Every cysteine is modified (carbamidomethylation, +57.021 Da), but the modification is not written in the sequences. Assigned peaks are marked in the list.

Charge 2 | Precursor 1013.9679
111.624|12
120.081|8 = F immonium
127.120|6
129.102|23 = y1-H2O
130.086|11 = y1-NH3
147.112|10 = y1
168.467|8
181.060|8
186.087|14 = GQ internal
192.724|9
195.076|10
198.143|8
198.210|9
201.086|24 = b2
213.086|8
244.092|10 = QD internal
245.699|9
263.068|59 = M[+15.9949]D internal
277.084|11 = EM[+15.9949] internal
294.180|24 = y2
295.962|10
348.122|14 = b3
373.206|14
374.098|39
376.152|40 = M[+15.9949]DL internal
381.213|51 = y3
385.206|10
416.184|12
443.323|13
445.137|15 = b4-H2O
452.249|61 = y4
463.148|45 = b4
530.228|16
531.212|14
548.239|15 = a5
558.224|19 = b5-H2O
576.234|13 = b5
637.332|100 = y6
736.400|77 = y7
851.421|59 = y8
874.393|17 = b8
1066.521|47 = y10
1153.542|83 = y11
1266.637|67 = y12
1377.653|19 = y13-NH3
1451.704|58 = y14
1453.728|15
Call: AEM[+15.9949]DLGQLSSQDVGQASFK
ID confidence: very strong
Molecular formula: C84H135N23O33S
Calculated monoisotopic mass: 2025.9313 Da
Precursor error: -5.0 ppm
Share of listed intensity explained: 81%
Neutral mass: 2025.921 Da

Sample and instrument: Species: Homo sapiens. The spectra were recorded with HCD fragmentation.